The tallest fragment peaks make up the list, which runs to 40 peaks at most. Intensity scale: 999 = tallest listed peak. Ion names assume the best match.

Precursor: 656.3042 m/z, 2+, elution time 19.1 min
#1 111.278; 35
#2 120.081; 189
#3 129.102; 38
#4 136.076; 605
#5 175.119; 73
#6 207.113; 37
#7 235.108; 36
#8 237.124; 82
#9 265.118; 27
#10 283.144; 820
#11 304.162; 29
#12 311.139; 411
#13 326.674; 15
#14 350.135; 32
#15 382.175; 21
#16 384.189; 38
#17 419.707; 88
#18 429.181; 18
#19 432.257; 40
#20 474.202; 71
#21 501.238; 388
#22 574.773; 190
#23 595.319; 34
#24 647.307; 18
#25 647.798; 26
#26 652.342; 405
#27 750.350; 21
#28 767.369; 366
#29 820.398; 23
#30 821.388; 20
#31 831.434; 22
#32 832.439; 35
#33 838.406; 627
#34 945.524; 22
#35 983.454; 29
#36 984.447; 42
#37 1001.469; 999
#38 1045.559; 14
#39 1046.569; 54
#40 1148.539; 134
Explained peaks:
175.119 → y1 +R
304.162 → y2 +E
432.257 → y3 +K
595.319 → y4 +Y
652.342 → y5 +G
326.674 → y5^2+
767.369 → y6 +D
384.189 → y6^2+
838.406 → y7 +A
419.707 → y7^2+
1001.469 → y8 +Y
501.238 → y8^2+
1148.539 → y9 +F
574.773 → y9^2+
311.139 → b2 +YF
474.202 → b3 +Y
750.350 → y6-17
820.398 → y7-18
983.454 → y8-18
984.447 → y8-17
283.144 → a2
647.798 → precursor-17^2+
207.113 → int(YA-28)
235.108 → int(YA)
350.135 → int(YAD)
382.175 → int(FYA)
120.081 → F immonium
136.076 → Y immonium
Likeliest peptide: YFYADGYKER
Reliability: very strong
Formula: C62H82N14O18
Monoisotopic mass: 1310.5932 Da
Intensity explained: 94%
Protein: Phosphoribosylaminoimidazole-succinocarboxamide synthase (purC, F0REJ8)
Residues whose order the peaks leave open: none

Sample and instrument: Species in the dataset: Cellulophaga lytica and Pseudosulfitobacter pseudonitzschiae. Recorded for this sample: material: cells from agar colonies; medium: RMAR agar (1.2% agar). Protease: trypsin. MS/MS on Orbitrap Exploris 480, fragmentation by HCD.